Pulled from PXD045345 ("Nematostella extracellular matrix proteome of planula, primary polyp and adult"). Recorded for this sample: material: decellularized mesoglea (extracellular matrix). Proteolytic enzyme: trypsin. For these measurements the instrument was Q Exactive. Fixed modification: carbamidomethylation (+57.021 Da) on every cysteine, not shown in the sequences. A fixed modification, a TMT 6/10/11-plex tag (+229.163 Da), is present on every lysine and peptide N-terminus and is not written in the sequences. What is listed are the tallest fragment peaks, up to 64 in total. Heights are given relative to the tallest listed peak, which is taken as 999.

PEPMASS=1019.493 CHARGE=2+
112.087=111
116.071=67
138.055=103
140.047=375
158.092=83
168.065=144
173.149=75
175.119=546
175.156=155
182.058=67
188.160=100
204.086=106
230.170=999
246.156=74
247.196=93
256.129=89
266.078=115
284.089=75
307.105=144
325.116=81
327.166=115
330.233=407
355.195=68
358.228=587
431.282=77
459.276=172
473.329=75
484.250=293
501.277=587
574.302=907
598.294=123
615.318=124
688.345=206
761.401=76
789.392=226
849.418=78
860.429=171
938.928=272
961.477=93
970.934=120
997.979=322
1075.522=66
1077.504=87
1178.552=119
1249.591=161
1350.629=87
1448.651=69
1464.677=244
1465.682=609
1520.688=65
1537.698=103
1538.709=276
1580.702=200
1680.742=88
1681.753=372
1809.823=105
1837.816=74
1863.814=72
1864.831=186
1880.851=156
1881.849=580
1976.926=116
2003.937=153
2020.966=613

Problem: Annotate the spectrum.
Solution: 175.119 = y1 +R, 246.156 = y2 +A, 501.277 = y5 +PGT, 615.318 = y6 +N, 849.418 = y8 +SF, 1077.504 = y10 +NN, 1178.552 = y11 +T, 1249.591 = y12 +A, 1350.629 = y13 +T, 1464.677 = y14 +N, 1680.742 = y16 +TD, 358.228 = b1 +Q, 459.276 = b2 +T, 574.302 = b3 +D, 688.345 = b4 +N, 789.392 = b5 +T, 860.429 = b6 +A, 961.477 = b7 +T, 1075.522 = b8 +N, 1537.698 = b12, 158.092 = y1-NH3, 484.250 = y5-NH3, 598.294 = y6-NH3, 1520.688 = b12-NH3, 330.233 = a1, 431.282 = a2, 761.401 = a5, 256.129 = internal PGT, 327.166 = internal PGTA, 112.087 = imm(R-NH3), 230.170 = intact tag

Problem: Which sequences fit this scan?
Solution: QTDNTATNNSFNPGTAR (prob. 99%)

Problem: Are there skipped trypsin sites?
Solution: No.

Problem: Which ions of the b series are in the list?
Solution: b1, b2, b3, b4, b5, b6, b7, b8 and b12.

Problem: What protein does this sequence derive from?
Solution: Uncharacterized protein (NEMVEDRAFT_v1g243754, A7S9H4), residues 913 to 929.